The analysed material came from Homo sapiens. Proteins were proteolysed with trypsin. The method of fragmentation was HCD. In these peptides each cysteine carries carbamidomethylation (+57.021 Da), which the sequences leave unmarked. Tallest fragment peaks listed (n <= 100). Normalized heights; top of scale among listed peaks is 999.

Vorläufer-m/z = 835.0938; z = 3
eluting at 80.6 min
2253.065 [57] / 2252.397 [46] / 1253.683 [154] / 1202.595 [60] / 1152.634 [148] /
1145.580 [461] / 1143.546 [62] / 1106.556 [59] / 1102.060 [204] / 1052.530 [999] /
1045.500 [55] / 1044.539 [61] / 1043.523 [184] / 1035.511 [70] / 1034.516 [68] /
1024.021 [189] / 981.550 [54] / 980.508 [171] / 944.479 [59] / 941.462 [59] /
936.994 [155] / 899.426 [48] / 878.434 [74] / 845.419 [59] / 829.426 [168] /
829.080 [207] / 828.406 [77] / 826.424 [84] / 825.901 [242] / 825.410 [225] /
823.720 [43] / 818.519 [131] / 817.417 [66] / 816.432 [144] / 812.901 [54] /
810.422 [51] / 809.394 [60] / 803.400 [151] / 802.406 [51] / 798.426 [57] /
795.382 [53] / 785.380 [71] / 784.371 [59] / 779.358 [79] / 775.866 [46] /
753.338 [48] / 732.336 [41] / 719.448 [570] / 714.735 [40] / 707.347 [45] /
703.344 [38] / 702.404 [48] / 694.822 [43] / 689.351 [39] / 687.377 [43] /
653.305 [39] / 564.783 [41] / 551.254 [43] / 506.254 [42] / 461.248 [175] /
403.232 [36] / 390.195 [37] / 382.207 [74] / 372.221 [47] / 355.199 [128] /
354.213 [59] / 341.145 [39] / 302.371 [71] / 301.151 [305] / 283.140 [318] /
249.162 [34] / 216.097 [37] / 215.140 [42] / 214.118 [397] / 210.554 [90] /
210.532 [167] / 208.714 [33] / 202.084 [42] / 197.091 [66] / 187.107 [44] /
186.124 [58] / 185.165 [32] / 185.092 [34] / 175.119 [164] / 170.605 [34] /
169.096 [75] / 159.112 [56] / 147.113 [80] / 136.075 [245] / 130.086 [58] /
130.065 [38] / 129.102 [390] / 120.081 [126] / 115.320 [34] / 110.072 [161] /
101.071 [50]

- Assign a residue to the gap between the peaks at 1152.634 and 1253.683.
  The step is 101.049; threonine (T) has residue mass 101.048 and matches it.

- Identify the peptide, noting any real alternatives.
  VNSVGSSSTSSSGLTGNYVPSFLKK
Posterior probability: 0.99
Also possible: none found

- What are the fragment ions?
  y21 2+ 1052.53
y6 719.45
y23 2+ 1145.58
b2 214.12
y1-H2O 129.10
b3-H2O 283.14
b3 301.15
Y immonium 136.08
prec-H2O 3+ 829.08
y22 2+ 1102.06
y20 2+ 1024.02
y21-H2O 2+ 1043.52
y19 2+ 980.51
prec-NH3 3+ 829.43
y18 2+ 936.99
y11 1253.68
y10 1152.63
y7 818.52
F immonium 120.08
y1 147.11
int(SV-H2O) 169.10
b4-H2O 382.21
b2-NH3 197.09
y24 2+ 1202.60
a2 186.12
y1-NH3 130.09
int(SV-CO) 159.11
int(SV) 187.11
int(NS) 202.08
int(LT) 215.14
int(PS) 185.09

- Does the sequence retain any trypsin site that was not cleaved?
  Total missed: 1 (after K24).

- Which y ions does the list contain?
  y1, y6, y7, y10, y11, y18, y19, y20, y21, y22, y23 and y24.